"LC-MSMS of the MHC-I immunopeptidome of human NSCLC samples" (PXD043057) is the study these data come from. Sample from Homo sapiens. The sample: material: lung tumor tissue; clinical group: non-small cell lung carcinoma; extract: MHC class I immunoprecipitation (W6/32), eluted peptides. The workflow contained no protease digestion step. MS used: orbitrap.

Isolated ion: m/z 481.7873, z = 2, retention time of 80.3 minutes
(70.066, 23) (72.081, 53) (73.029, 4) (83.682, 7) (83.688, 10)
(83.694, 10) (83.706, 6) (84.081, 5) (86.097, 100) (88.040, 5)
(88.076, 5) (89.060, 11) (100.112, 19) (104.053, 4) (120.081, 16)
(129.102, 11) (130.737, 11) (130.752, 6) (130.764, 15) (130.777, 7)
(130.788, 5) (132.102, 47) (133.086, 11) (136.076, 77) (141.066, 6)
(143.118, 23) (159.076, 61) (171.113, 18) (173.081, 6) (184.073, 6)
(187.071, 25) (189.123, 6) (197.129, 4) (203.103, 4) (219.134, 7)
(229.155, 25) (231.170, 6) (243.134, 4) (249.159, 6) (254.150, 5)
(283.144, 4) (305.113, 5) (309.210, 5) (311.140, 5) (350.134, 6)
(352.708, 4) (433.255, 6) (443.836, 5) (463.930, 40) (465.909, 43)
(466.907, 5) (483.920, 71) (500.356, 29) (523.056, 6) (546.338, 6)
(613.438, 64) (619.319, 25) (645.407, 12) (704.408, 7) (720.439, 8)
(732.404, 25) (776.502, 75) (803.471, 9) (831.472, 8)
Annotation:
y1+ 132.102
y2+ 231.170
y4+ 500.356
y5+ 613.438
y6+ 776.502
b2+ 187.071
b3+ 350.134
b5+ 619.319
b6+ 732.404
b7+ 831.472
a1+ 88.040
a2+ 159.076
a6+ 704.408
a7+ 803.471
YIR internal 433.255
YIRI internal 546.338
imm V 72.081
imm L/I 86.097
imm Y 136.076
Call: DAYIRIVL (secure)
Modifications: none
Monoisotopic mass: 961.5597 Da
Error: +0.4 ppm
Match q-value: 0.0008
Organism: Homo sapiens